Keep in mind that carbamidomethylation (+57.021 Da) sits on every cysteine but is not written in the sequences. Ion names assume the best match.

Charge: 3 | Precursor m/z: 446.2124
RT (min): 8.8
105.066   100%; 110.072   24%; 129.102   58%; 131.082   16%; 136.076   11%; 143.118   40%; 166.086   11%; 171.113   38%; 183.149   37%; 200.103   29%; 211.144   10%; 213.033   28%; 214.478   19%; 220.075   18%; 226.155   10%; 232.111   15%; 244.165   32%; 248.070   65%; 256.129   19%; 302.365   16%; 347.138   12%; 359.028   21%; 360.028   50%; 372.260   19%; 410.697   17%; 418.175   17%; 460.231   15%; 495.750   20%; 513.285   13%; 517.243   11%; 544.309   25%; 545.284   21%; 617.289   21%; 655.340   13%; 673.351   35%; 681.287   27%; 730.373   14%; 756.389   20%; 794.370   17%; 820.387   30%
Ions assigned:
- y1-H2O+, 129.10
- a2+, 220.08
- y2-H2O+, 226.16
- y2+, 244.17
- b2+, 248.07
- b3+, 347.14
- y3+, 372.26
- y7++, 410.70
- b4+, 418.18
- y8++, 460.23
- y9++, 495.75
- y10-CH4SO++, 513.29
- b5+, 517.24
- y5+, 544.31
- y10++, 545.28
- y6-H2O+, 655.34
- y6+, 673.35
- y7-CH4SO+, 756.39
- y7+, 820.39
What it could be:
1. SCVAVM[Oxidation]EGDKPK, 0.99
Formula: C54H93N15O20S2 | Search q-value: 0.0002 | Taxon: Legionella pneumophila | Peptide ends: one end was not made by the enzyme

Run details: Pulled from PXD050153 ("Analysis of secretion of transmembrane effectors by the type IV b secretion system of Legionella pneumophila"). Species sampled: Legionella pneumophila. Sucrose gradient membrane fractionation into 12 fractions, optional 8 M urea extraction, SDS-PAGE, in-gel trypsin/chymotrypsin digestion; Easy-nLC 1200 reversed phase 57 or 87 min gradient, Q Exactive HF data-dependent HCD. Digestion of the proteins employed trypsin. Peptides were fragmented with HCD.